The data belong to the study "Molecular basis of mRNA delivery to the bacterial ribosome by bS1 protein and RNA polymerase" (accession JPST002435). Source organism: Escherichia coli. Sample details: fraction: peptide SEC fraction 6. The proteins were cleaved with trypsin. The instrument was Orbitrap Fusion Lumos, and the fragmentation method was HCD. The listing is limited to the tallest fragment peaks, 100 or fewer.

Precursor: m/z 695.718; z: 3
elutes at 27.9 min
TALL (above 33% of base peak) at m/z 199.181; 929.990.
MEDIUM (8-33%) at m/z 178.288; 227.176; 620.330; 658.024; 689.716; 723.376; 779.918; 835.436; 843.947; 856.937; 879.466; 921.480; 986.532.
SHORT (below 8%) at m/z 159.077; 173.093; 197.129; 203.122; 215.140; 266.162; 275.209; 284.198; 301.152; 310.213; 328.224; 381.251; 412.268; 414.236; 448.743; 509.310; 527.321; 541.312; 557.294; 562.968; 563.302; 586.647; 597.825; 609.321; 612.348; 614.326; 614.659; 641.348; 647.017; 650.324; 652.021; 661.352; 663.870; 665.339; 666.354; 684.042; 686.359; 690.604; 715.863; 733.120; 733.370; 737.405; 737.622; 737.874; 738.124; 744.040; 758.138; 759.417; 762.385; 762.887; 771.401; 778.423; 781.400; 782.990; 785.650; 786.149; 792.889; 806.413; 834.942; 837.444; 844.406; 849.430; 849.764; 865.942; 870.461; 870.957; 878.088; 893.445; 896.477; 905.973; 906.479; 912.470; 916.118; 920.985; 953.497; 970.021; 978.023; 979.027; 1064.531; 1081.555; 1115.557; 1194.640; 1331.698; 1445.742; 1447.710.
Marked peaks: 173.093 = internal TA | 197.129 = internal LT-H2O | 199.181 = a2 | 215.140 = internal LT | 227.176 = b2 | 266.162 = internal HK | 275.209 = y2 | 301.152 = internal TAQ | 310.213 = b3-H2O | 328.224 = b3 | 381.251 = b4-H2O | 412.268 = y3 | 414.236 = internal LTAQ | 448.743 = y7++ | 509.310 = b5-H2O | 527.321 = b5 | 541.312 = y4 | 586.647 = y15+++ | 597.825 = y10++ | 612.348 = y5 | 620.330 = y16+++ | 658.024 = y17+++ | 663.870 = b12++ | 666.354 = y11++ | 689.716 = prec-H2O+++ | 723.376 = y12++ | 737.405 = b13++ | 759.417 = y6 | 771.401 = y13-NH3++ | 779.918 = y13++ | 834.942 = y14-H2O++ | 835.436 = y14-NH3++ | 837.444 = b15++ | 843.947 = y14++ | 870.461 = y15-H2O++ | 870.957 = y15-NH3++ | 879.466 = y15++ | 896.477 = y7 | 905.973 = b16++ | 906.479 = b16++ M+1 | 920.985 = y16-H2O++ | 921.480 = y16-NH3++ | 929.990 = y16++ | 953.497 = y8 | 970.021 = b17++ | 978.023 = y17-NH3++ | 986.532 = y17++ | 1064.531 = y9-NH3 | 1081.555 = y9 | 1194.640 = y10 | 1331.698 = y11 | 1445.742 = y12
Candidate: LLTAQINHLQGHFAEHKK (99%)
Modified residues: none; Elemental formula: C94H149N29O25; Bonds covered: 17 of 17; Protein match: Small ribosomal subunit protein uS15 (rpsO, Q8X9M2); Position in protein: 31-48; Species: Escherichia coli; Observed mass: 2084.132 Da; Order not fixed by the main ion series: none